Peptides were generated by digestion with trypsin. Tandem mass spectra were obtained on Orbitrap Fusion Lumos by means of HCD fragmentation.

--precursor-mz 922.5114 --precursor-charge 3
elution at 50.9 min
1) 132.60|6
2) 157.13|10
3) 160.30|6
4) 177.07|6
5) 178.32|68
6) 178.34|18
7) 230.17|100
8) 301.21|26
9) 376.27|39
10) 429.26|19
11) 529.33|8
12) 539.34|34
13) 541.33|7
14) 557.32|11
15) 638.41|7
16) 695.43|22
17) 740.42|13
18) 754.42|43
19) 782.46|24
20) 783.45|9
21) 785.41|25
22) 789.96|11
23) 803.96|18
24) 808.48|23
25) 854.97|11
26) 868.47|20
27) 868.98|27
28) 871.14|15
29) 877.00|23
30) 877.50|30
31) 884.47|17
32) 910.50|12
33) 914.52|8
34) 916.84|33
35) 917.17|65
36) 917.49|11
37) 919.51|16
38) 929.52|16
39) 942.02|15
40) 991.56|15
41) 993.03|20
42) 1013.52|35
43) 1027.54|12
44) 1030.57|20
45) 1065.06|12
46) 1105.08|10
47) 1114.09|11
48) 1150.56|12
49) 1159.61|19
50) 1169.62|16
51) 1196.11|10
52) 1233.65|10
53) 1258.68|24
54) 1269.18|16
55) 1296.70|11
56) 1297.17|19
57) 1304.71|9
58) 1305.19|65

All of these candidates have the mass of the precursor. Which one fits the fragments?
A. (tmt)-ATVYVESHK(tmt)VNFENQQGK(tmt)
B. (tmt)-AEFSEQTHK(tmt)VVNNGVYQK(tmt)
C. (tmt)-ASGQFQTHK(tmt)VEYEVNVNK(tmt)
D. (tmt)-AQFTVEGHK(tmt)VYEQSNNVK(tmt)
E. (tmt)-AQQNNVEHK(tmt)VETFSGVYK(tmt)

Answer E: (tmt)-AQQNNVEHK(tmt)VETFSGVYK(tmt). Series b and y, matched ions: 2 for A, 2 for B, 2 for C, 3 for D and 22 for E.

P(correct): 99%
Fragment matches: 230.17 -> whole tag, 301.21 -> b(1), 376.27 -> y(1), 429.26 -> b(2), 529.33 -> a(3), 539.34 -> y(2), 557.32 -> b(3), 638.41 -> y(3), 695.43 -> y(4), 754.42 -> b(9)^2, 782.46 -> y(5), 785.41 -> b(5), 803.96 -> b(10)^2, 808.48 -> y(10)^2, 868.47 -> b(11)^2, 868.98 -> b(11)^2+i, 877.00 -> y(11)^2, 877.50 -> y(11)^2+i, 884.47 -> b(6), 910.50 -> b(12)-NH3^2, 916.84 -> precursor-NH3^3, 917.17 -> precursor-NH3^3+i, 929.52 -> y(6), 1013.52 -> b(7), 1027.54 -> b(14)-NH3^2, 1030.57 -> y(7), 1105.08 -> b(16)-H2O^2, 1114.09 -> b(16)^2, 1150.56 -> b(8), 1159.61 -> y(8), 1258.68 -> y(9)